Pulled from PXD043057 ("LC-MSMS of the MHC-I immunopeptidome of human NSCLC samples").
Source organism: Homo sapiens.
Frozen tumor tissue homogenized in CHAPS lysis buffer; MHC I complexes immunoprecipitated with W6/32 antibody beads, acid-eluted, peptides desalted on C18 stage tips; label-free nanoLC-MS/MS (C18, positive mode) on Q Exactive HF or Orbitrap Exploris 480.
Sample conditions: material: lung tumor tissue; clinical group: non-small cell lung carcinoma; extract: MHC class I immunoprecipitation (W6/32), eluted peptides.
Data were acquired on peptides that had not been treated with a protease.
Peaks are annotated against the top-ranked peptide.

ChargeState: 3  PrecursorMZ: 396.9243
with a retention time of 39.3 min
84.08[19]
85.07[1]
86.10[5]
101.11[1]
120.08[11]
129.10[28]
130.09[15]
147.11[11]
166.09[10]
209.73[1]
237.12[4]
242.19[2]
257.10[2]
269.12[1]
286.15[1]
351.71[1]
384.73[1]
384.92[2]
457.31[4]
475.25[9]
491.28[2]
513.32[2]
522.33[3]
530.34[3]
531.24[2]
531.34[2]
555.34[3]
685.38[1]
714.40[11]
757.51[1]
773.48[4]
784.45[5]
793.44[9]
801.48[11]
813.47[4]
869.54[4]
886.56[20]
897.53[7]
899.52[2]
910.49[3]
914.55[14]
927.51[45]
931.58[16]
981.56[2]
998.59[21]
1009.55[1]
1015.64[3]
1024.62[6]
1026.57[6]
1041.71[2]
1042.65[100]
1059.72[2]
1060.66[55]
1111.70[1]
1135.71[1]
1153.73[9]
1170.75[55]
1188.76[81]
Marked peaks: 147.11 (y1 +K) | 1059.72 (y8) | 286.15 (b2 +ER) | 555.34 (b4 +IR) | 351.71 (b5^2 +F) | 801.48 (b6 +V) | 914.55 (b7 +I) | 1042.65 (b8 +K) | 129.10 (y1-H2O) | 130.09 (y1-NH3) | 269.12 (b2-NH3) | 685.38 (b5-NH3) | 784.45 (b6-NH3) | 897.53 (b7-NH3) | 513.32 (b8-NH3^2) | 773.48 (a6) | 886.56 (a7) | 1188.76 (prec) | 84.08 (immonium K-NH3) | 86.10 (immonium L/I) | 101.11 (immonium K) | 120.08 (immonium F)
Best candidate: ERIRFVIKK
Certainty: very strong
Lower-ranked matches: none in contention
Mods: none
Error: +0.7 ppm
Share of listed intensity explained: 53%
Backbone bonds with an ion: 7 of 8
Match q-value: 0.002
Protein's organism: Homo sapiens